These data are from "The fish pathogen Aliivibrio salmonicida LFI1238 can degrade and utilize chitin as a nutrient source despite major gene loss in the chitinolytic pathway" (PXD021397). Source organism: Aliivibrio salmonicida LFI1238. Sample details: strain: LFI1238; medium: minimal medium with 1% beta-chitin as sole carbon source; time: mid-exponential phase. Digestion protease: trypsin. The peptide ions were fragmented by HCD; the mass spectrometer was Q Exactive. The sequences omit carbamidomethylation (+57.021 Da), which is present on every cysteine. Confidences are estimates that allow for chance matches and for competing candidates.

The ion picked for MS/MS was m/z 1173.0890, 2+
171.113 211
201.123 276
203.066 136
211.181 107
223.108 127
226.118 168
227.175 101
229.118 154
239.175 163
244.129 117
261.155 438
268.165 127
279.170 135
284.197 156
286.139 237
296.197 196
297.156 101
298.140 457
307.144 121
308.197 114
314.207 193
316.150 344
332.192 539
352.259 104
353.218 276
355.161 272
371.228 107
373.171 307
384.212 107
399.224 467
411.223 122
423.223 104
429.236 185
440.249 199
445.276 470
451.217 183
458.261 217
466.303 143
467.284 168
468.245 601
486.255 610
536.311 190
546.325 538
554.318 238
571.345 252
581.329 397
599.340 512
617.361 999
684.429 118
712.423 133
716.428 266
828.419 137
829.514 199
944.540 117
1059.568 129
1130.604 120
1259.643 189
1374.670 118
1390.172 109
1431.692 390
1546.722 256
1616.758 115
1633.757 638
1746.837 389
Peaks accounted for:
* 261.155 = y2 +NK
* 332.192 = y3 +A
* 445.276 = y4 +L
* 546.325 = y5 +T
* 617.361 = y6 +A
* 716.428 = y7 +V
* 829.514 = y8 +L
* 944.540 = y9 +D
* 1059.568 = y10 +D
* 1130.604 = y11 +A
* 1259.643 = y12 +E
* 1374.670 = y13 +D
* 1431.692 = y14 +G
* 1546.722 = y15 +D
* 1633.757 = y16 +S
* 1746.837 = y17 +L
* 171.113 = b2 +LG
* 284.197 = b3 +I
* 399.224 = b4 +D
* 486.255 = b5 +S
* 599.340 = b6 +L
* 712.423 = b7 +L
* 244.129 = y2-NH3
* 468.245 = b5-H2O
* 581.329 = b6-H2O
* 371.228 = a4
* 458.261 = a5
* 571.345 = a6
* 684.429 = a7
* 201.123 = int SL
* 203.066 = int DS
* 227.175 = int LL
* 229.118 = int ID
* 286.139 = int GID
* 296.197 = int SLL-H2O
* 298.140 = int IDS-H2O
* 314.207 = int SLL
* 316.150 = int IDS
* 373.171 = int GIDS
* 429.236 = int IDSL
Proposed peptide: LGIDSLLSDGDEADDLVATLANK (99%)
Backbone bonds with an ion: 20 of 22
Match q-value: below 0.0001